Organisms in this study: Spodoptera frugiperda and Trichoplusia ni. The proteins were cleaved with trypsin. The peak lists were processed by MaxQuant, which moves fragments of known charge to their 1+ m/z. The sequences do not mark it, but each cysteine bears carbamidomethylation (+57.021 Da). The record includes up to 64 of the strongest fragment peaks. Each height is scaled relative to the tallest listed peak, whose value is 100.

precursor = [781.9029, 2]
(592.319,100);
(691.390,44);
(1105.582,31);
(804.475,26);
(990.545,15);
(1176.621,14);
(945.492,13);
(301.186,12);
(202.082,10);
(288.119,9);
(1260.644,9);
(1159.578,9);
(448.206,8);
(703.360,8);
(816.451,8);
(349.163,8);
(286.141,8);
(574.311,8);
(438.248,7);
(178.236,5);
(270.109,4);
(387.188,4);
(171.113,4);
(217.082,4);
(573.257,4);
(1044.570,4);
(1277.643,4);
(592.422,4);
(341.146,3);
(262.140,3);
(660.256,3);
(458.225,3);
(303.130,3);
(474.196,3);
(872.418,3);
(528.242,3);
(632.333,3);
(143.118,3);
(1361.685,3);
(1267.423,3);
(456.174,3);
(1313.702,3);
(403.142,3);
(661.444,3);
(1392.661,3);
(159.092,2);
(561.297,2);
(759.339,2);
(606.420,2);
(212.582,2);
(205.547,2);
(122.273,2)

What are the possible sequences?
1. VADTADWIVPGHGPK - 0.99

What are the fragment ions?
143.118: a2
159.092: immonium W
171.113: b2
217.082: int(DT)
270.109: int(ADT-H2O)
286.141: b3
288.119: int(ADT)
301.186: y3
349.163: int(PGHG)
387.188: b4
438.248: y4
458.225: b5
474.196: int(TADW)
573.257: b6
592.319: y6
691.390: y7
759.339: b7
804.475: y8
872.418: b8
990.545: y9
1105.582: y10
1159.578: y11-NH3
1176.621: y11
1260.644: y12-NH3

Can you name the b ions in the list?
b2, b3, b4, b5, b6, b7 and b8.